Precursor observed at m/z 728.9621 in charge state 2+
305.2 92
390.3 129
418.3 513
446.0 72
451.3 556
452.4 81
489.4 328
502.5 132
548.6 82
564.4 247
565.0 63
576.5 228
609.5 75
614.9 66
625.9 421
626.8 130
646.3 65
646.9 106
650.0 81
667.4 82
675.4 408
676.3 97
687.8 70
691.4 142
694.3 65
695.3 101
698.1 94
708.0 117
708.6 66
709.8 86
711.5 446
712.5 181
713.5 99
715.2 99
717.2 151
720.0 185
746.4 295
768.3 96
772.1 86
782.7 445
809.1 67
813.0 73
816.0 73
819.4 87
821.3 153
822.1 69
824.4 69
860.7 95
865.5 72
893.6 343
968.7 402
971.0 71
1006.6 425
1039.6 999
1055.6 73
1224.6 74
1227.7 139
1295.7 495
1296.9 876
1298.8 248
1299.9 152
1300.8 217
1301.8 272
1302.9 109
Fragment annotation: y1 = 451.3; y2 = 564.4; y3 = 711.5; y4 = 782.7; y5 = 968.7; y6 = 1039.6; b1 = 418.3; b2 = 489.4; b3 = 675.4; b4 = 746.4; b5 = 893.6; b6 = 1006.6; a1 = 390.3; a5 = 865.5; p-H2O++ = 720.0; y1 13C = 452.4; b3 13C = 676.3; y3 13C = 712.5
Best hit: [TMTpro]-IAWAFLK[TMTpro] (confidence 99%)
Molecular formula: C60[13C]14H115N11[15N]4O14
Cleavages seen: 6 of 6
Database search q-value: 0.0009
Taxon: Mus musculus

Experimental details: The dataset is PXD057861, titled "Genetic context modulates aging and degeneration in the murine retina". The origin of the sample is Mus musculus. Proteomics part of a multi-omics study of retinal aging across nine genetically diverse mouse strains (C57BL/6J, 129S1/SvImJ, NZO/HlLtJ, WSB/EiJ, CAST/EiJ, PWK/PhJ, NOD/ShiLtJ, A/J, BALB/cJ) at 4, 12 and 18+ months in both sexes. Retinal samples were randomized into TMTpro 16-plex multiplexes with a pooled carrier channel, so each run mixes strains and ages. Experimental condition: material: retina; mixed conditions: nine mouse strains at 4, 12 and 18 months, both sexes, plus pooled carrier channel. The digestion used trypsin. Instrument and fragmentation method: Orbitrap Eclipse, CID. Expect fragment mass errors of up to 0.5 m/z.